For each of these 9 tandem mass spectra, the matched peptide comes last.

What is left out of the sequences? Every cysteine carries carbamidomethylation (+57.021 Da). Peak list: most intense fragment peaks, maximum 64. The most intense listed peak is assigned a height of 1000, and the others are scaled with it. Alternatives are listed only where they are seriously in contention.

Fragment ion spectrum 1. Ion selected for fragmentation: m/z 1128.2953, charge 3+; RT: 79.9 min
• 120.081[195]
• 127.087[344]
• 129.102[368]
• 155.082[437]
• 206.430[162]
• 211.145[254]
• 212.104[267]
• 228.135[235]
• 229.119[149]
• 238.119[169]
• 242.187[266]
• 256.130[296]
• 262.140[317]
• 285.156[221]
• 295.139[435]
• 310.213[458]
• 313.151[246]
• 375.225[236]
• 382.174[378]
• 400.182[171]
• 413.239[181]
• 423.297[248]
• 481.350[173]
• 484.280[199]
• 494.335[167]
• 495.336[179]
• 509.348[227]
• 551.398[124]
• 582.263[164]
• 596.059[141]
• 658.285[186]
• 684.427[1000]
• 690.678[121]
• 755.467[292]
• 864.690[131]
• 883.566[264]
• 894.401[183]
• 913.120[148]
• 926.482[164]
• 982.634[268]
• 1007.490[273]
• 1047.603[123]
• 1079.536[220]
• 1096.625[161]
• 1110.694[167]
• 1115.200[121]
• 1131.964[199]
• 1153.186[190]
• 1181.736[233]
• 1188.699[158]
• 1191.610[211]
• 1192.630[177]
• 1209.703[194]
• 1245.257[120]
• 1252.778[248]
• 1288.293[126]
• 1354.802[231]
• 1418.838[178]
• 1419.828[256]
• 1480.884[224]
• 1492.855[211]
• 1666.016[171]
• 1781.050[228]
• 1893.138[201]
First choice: GPGTSFEFALAIVEALNGKEVAAQVKAPLVLKD (99%)
Monoisotopic mass: 3381.8548 Da
Species: Homo sapiens
Precursor neutral mass: 3381.864 Da
Order not fixed by the main ion series: G1-P2, E7-A9, V13-A15, L16-N17, G18-K19, E20-V21, P28-V30, K32-D33
Identified fragments: [(120.081, "immonium F"), (127.087, "a2"), (155.082, "b2"), (211.145, "internal-PL"), (212.104, "b3"), (228.135, "internal-LN"), (229.119, "internal-VE"), (238.119, "internal-PGT-H2O"), (242.187, "internal-LK"), (256.130, "internal-PGT"), (262.140, "y2"), (285.156, "a4"), (295.139, "b4-H2O"), (310.213, "internal-PLV"), (313.151, "b4"), (375.225, "y3"), (382.174, "b5-H2O"), (400.182, "b5"), (413.239, "internal-AIVE"), (423.297, "internal-PLVL"), (551.398, "internal-PLVLK"), (658.285, "b7-H2O"), (684.427, "y6"), (755.467, "y7"), (883.566, "y8"), (894.401, "b9"), (982.634, "y9"), (1007.490, "b10"), (1096.625, "y21^2+"), (1110.694, "y10"), (1153.186, "y22^2+"), (1181.736, "y11"), (1188.699, "y23^2+"), (1191.610, "b12"), (1192.630, "b24-NH3^2+"), (1245.257, "y24^2+"), (1252.778, "y12"), (1418.838, "y27^2+"), (1480.884, "y14"), (1666.016, "y16"), (1893.138, "y18")]

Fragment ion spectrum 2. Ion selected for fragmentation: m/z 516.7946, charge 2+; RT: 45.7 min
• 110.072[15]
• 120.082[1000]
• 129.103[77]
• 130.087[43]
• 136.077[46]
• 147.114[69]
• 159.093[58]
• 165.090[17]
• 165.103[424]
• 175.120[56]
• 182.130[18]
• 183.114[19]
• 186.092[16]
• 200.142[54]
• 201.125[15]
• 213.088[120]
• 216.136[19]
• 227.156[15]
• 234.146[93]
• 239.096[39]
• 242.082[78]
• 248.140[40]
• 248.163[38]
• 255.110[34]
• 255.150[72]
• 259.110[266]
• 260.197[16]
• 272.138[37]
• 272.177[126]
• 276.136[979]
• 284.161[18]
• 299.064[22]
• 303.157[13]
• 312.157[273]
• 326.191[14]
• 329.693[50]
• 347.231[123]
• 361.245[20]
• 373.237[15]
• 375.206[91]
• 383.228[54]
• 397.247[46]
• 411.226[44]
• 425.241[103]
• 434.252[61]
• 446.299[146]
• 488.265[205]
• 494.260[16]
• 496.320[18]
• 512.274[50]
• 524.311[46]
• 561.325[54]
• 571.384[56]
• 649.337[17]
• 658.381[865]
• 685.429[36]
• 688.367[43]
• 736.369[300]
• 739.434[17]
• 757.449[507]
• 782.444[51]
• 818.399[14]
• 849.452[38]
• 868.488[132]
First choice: FQVPDVLSK (99%)
Monoisotopic mass: 1031.5651 Da
Species: Homo sapiens
Precursor neutral mass: 1031.575 Da
Order not fixed by the main ion series: F1-Q2
Identified fragments: [(120.082, "immonium F"), (129.103, "y1-H2O"), (130.087, "y1-NH3"), (147.114, "y1"), (183.114, "internal-LS-H2O"), (201.125, "internal-LS"), (213.088, "internal-PD"), (216.136, "y2-H2O"), (234.146, "y2"), (248.140, "a2"), (259.110, "b2-NH3"), (276.136, "b2"), (312.157, "internal-VPD"), (329.693, "y6^2+"), (347.231, "y3"), (375.206, "b3"), (411.226, "internal-VPDV"), (425.241, "internal-PDVL"), (434.252, "y8-H2O^2+"), (446.299, "y4"), (512.274, "internal-PDVLS"), (561.325, "y5"), (658.381, "y6"), (739.434, "y7-H2O"), (757.449, "y7"), (868.488, "y8-NH3")]

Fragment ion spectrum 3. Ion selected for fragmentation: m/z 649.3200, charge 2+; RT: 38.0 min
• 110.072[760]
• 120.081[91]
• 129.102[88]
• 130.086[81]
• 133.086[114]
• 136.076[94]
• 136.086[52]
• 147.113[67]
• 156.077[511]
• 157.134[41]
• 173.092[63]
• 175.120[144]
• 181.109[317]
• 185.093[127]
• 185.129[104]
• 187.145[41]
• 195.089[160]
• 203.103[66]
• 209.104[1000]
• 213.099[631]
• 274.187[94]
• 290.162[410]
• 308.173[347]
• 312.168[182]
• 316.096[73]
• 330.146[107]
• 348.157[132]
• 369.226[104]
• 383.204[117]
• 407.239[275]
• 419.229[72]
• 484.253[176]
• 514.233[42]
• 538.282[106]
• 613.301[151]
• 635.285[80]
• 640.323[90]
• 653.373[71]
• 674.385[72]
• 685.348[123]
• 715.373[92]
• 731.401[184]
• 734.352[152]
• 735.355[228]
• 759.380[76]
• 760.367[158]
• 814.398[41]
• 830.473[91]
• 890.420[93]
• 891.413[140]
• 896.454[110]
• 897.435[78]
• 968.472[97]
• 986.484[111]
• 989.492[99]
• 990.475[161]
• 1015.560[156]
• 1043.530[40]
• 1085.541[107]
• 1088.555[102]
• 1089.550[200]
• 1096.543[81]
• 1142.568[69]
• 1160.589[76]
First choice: HAVVMFQ[+0.9840]TAVGH (90%)
Monoisotopic mass: 1296.6285 Da
Species: Homo sapiens
Precursor neutral mass: 1296.625 Da
Order not fixed by the main ion series: none
Identified fragments: [(110.072, "immonium H"), (120.081, "immonium F"), (156.077, "y1"), (173.092, "internal-TA"), (181.109, "a2"), (195.089, "y2-H2O"), (209.104, "b2"), (213.099, "y2"), (290.162, "b3-H2O"), (308.173, "b3"), (312.168, "y3"), (383.204, "y4"), (407.239, "b4"), (484.253, "y5"), (538.282, "b5"), (613.301, "y6"), (640.323, "precursor-H2O^2+"), (685.348, "b6"), (760.367, "y7"), (814.398, "b7"), (891.413, "y8"), (897.435, "b8-H2O"), (968.472, "b9-H2O"), (986.484, "b9"), (990.475, "y9"), (1085.541, "b10"), (1089.550, "y10"), (1142.568, "b11"), (1160.589, "y11")]

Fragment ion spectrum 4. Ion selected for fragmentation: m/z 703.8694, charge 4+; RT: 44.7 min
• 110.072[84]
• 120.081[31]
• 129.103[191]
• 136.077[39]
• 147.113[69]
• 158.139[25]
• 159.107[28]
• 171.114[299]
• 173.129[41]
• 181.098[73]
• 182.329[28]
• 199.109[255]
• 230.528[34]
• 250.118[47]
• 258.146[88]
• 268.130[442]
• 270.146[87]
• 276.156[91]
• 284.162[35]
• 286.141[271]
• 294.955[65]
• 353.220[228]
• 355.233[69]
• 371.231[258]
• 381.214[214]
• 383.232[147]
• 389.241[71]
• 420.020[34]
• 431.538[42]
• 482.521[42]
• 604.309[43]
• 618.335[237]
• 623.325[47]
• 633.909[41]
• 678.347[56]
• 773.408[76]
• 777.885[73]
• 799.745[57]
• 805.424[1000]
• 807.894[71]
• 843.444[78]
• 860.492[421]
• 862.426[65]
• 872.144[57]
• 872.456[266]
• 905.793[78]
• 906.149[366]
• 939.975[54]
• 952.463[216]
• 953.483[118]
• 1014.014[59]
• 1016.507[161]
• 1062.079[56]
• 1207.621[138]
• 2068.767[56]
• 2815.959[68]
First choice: PTSIPTAIKYQDDNSLAHPNLFIEK (90%)
Monoisotopic mass: 2811.4443 Da
Species: Homo sapiens
Precursor neutral mass: 2811.448 Da
Order not fixed by the main ion series: P1-T2, P5-I8, Y10-H18, P19-F22
Identified fragments: [(110.072, "immonium H"), (120.081, "immonium F"), (129.103, "y1-H2O"), (136.077, "immonium Y"), (147.113, "y1"), (171.114, "a2"), (181.098, "b2-H2O"), (199.109, "b2"), (258.146, "a3"), (268.130, "b3-H2O"), (270.146, "internal-PTA"), (276.156, "y2"), (286.141, "b3"), (371.231, "y3-H2O"), (381.214, "b4-H2O"), (383.232, "internal-IPTA"), (389.241, "y3"), (805.424, "y21^3+"), (807.894, "b15-NH3^2+"), (860.492, "y7"), (862.426, "y15-NH3^2+"), (952.463, "y16^2+"), (1016.507, "y17^2+"), (1207.621, "y21^2+")]

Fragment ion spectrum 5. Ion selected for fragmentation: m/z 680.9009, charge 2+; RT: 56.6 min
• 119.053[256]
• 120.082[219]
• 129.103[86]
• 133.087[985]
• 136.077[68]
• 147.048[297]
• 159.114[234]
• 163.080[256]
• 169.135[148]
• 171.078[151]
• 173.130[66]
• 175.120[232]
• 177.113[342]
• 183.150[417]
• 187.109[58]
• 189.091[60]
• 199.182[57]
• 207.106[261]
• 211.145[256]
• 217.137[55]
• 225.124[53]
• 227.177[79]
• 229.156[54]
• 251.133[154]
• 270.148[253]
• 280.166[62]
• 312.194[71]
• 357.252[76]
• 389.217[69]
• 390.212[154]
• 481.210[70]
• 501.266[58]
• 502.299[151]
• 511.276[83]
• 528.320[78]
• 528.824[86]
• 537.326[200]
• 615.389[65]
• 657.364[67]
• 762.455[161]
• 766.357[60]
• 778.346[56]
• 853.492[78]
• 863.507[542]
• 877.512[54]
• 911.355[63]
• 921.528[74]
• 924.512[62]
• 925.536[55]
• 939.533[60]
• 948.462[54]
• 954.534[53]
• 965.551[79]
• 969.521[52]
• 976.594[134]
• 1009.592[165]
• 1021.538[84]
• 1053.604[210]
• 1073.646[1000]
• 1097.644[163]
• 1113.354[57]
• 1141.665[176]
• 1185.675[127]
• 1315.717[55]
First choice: STVPLTFLLVDR (99%)
Monoisotopic mass: 1359.7762 Da
Species: Homo sapiens
Precursor neutral mass: 1359.787 Da
Order not fixed by the main ion series: S1-T2, V10-D11
Identified fragments: [(120.082, "immonium F"), (171.078, "b2-H2O"), (175.120, "y1"), (189.091, "b2"), (270.148, "b3-H2O"), (312.194, "internal-PLT"), (389.217, "y3"), (502.299, "y4"), (528.320, "y9-H2O^2+"), (528.824, "y9-H2O^2+ iso1"), (537.326, "y9^2+"), (615.389, "y5"), (762.455, "y6"), (863.507, "y7"), (976.594, "y8"), (1073.646, "y9")]

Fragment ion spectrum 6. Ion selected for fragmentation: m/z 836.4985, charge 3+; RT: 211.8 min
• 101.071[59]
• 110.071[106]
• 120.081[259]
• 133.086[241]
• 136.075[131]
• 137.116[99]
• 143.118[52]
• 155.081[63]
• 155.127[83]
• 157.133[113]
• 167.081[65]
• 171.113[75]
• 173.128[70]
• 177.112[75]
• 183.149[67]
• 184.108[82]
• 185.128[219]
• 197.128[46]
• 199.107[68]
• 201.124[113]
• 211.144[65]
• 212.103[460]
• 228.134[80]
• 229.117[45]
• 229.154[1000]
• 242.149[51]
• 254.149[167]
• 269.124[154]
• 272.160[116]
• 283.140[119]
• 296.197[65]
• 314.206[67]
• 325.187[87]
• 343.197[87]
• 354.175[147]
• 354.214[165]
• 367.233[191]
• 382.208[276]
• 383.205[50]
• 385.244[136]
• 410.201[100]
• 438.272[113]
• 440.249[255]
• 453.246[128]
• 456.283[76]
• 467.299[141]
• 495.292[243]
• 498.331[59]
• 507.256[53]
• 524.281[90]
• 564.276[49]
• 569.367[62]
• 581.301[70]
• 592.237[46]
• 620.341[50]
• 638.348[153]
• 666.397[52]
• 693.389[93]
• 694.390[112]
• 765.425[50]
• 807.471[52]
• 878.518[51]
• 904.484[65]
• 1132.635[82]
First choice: ALSLLAPANAVAGLLPGGGLLPTPNPL (90%)
Monoisotopic mass: 2506.4523 Da
Species: Homo sapiens
Precursor neutral mass: 2506.474 Da
Order not fixed by the main ion series: A1-L2, P7-L15, P16-L21, P22-T23, P26-L27
Identified fragments: [(157.133, "a2"), (185.128, "b2"), (211.144, "y2-H2O"), (212.103, "internal-PGG"), (228.134, "internal-VAG"), (229.154, "y2"), (242.149, "internal-AVA"), (254.149, "b3-H2O"), (269.124, "internal-PGGG"), (272.160, "b3"), (283.140, "internal-PAN"), (296.197, "internal-LSL-H2O"), (314.206, "internal-LSL"), (325.187, "y3-H2O"), (343.197, "y3"), (354.175, "internal-APAN"), (367.233, "b4-H2O"), (382.208, "internal-PGGGL"), (385.244, "b4"), (410.201, "internal-PTPN"), (440.249, "y4"), (453.246, "internal-PANAV"), (495.292, "internal-PGGGLL"), (498.331, "b5"), (507.256, "internal-PTPNP"), (524.281, "internal-PANAVA"), (569.367, "b6"), (620.341, "y6-H2O"), (638.348, "y6"), (1132.635, "y12")]

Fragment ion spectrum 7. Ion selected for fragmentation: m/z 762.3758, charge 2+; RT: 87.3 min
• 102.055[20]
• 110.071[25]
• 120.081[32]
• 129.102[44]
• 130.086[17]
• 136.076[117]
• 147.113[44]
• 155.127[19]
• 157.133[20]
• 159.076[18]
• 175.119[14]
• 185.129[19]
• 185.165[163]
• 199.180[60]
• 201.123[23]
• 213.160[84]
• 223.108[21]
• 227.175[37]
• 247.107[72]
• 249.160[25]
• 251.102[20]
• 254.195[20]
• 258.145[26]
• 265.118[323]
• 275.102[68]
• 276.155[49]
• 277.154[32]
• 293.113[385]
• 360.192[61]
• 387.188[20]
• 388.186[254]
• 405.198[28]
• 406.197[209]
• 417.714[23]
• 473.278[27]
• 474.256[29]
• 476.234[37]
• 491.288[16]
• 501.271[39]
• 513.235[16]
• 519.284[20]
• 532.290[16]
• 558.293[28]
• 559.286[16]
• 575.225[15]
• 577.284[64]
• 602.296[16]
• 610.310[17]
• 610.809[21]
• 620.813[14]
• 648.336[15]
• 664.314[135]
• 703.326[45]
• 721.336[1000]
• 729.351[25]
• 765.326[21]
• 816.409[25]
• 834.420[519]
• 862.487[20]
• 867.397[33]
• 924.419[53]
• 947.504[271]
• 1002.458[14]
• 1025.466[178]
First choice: [+42.0106]-NKEYLLGSTAEEK (85%)
Monoisotopic mass: 1522.7515 Da
Species: Homo sapiens
Precursor neutral mass: 1522.737 Da
Order not fixed by the main ion series: N1-Y4
Identified fragments: [(102.055, "immonium E"), (129.102, "y1-H2O"), (130.086, "y1-NH3"), (136.076, "immonium Y"), (147.113, "y1"), (199.180, "internal-LL-CO"), (227.175, "internal-LL"), (249.160, "internal-YL-CO"), (258.145, "y2-H2O"), (265.118, "internal-EY-CO"), (275.102, "internal-EY-H2O"), (276.155, "y2"), (277.154, "internal-YL"), (293.113, "internal-EY"), (387.188, "y3-H2O"), (388.186, "internal-EYL-H2O"), (405.198, "y3"), (406.197, "internal-EYL"), (417.714, "y8^2+"), (474.256, "y9^2+"), (476.234, "y4"), (519.284, "internal-EYLL"), (577.284, "y5"), (664.314, "y6"), (703.326, "y7-H2O"), (721.336, "y7"), (816.409, "y8-H2O"), (834.420, "y8"), (947.504, "y9")]

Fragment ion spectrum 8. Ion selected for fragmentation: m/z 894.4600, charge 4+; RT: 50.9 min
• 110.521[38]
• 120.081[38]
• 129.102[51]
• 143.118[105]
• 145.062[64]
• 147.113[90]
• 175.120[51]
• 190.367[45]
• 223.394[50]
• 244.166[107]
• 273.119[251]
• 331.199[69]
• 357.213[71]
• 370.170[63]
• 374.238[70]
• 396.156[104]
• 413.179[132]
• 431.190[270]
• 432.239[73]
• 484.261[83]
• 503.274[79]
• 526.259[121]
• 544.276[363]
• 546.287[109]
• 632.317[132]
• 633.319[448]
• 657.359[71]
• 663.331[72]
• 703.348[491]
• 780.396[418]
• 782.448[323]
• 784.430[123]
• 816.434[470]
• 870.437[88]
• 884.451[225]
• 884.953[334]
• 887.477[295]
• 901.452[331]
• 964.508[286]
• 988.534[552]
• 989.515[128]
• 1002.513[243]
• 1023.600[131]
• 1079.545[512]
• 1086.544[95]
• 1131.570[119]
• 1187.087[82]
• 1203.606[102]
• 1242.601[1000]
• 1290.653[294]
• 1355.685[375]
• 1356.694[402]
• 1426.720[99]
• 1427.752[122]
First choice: [+42.0106]-KQDFLKVVVETFANKSGQSALYDALFSSQSPK (90%)
Monoisotopic mass: 3573.8355 Da
Precursor neutral mass: 3573.811 Da
Order not fixed by the main ion series: K1-S19, A24-L25, S28-Q29
Identified fragments: [(120.081, "immonium F"), (129.102, "y1-H2O"), (143.118, "a1"), (147.113, "y1"), (244.166, "y2"), (273.119, "internal-SGQ"), (331.199, "y3"), (546.287, "y5"), (633.319, "y6"), (780.396, "y7"), (784.430, "b6-H2O"), (964.508, "y9"), (1079.545, "y10"), (1242.601, "y11"), (1355.685, "y12"), (1356.694, "y12 iso1"), (1426.720, "y13")]

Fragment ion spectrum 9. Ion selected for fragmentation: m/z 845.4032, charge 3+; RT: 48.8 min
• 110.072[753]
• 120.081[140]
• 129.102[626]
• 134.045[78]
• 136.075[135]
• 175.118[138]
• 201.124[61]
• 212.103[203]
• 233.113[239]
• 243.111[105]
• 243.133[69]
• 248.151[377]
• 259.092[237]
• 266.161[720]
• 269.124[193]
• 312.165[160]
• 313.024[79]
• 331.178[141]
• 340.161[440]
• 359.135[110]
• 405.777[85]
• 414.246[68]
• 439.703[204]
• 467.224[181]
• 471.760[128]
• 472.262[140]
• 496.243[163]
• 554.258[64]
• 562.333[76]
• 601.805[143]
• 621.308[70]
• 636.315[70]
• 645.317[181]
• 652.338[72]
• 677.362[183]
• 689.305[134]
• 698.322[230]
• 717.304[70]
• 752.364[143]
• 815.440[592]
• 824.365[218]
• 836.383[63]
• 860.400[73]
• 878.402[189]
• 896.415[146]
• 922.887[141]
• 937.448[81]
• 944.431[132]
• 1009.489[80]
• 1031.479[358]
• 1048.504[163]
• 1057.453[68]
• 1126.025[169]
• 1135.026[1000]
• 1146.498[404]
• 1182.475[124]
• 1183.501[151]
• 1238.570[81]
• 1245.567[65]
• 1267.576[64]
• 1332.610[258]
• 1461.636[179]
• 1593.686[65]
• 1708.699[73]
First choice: HKPITLHDMESVDSEYYNSLR (99%)
Monoisotopic mass: 2533.1907 Da
Species: Homo sapiens
Precursor neutral mass: 2533.188 Da
Order not fixed by the main ion series: H1-K2, P3-L6, Y17-L20
Identified fragments: [(110.072, "immonium H"), (136.075, "immonium Y"), (175.118, "y1"), (201.124, "internal-SL"), (248.151, "b2-H2O"), (266.161, "b2"), (414.246, "b7^2+"), (467.224, "internal-TLHD"), (471.760, "b8^2+"), (472.262, "b8^2+ iso1"), (562.333, "internal-PITLH"), (601.805, "b10^2+"), (636.315, "b11-H2O^2+"), (645.317, "b11^2+"), (652.338, "y5"), (677.362, "internal-PITLHD"), (752.364, "b13^2+"), (860.400, "b15^2+"), (922.887, "y15^2+"), (944.431, "y7"), (1031.479, "y8"), (1126.025, "y19-H2O^2+"), (1135.026, "y19^2+"), (1146.498, "y9"), (1245.567, "y10"), (1332.610, "y11"), (1461.636, "y12")]

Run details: Derived from Homo sapiens. Fragmentation type: HCD.